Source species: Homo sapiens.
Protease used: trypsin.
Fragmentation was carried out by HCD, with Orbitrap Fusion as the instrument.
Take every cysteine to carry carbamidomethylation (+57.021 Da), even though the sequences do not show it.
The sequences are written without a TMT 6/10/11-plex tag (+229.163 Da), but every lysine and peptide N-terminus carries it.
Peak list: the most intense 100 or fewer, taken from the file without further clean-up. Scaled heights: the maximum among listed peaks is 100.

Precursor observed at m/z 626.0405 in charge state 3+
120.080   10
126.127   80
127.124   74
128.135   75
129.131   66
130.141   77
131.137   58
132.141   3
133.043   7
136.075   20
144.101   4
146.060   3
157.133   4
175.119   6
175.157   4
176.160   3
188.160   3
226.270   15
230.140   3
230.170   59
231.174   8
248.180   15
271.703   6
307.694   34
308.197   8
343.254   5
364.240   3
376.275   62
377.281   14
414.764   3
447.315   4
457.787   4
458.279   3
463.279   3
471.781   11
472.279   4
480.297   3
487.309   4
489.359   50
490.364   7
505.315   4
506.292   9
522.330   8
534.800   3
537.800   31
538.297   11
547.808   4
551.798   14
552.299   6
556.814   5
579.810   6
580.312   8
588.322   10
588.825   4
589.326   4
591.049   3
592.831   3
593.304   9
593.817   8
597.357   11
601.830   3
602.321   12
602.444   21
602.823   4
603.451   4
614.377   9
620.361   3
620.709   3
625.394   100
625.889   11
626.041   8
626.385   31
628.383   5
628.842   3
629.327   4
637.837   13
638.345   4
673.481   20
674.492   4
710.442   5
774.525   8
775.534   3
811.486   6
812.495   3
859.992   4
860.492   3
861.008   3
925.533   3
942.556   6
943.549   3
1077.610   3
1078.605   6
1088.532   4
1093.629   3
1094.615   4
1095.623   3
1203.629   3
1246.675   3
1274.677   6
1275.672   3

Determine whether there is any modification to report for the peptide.
Negative.

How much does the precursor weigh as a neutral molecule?
Take the m/z, subtract 1.00728, multiply what remains by 3, and you get 1875.100 Da.

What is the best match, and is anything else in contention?
RLDLTNCTAILK
Probability correct: 99%

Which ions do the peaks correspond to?
376.275 (y1), 489.359 (y2), 602.444 (y3), 673.481 (y4), 774.525 (y5), 614.377 (b3), 307.694 (b3^2), 364.240 (b4^2), 414.764 (b5^2), 942.556 (b6), 471.781 (b6^2), 551.798 (b7^2), 1203.629 (b8), 602.321 (b8^2), 1274.677 (b9), 637.837 (b9^2), 597.357 (b3-NH3), 710.442 (b4-NH3), 811.486 (b5-NH3), 925.533 (b6-NH3), 593.817 (b8-NH3^2), 628.842 (b9-H2O^2), 629.327 (b9-NH3^2), 1246.675 (a9), 626.041 (precursor^3), 133.043 (immonium C(cam)), 230.170 (tag ion), 126.127 (reporter ion), 127.124 (reporter ion), 128.135 (reporter ion), 129.131 (reporter ion), 130.141 (reporter ion), 131.137 (reporter ion), 132.141 (reporter ion isotope), 231.174 (tag ion isotope), 308.197 (b3^2 isotope), 377.281 (y1 isotope), 472.279 (b6^2 isotope), 490.364 (y2 isotope), 552.299 (b7^2 isotope), 602.823 (b8^2 isotope), 603.451 (y3 isotope), 775.534 (y5 isotope), 812.495 (b5-NH3 isotope), 1275.672 (b9 isotope)

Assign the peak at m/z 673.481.
The signal at m/z 673.481 is annotated y4: the last 4 residues (AILK), charge 1+.

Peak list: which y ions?
y1, y2, y3, y4 and y5.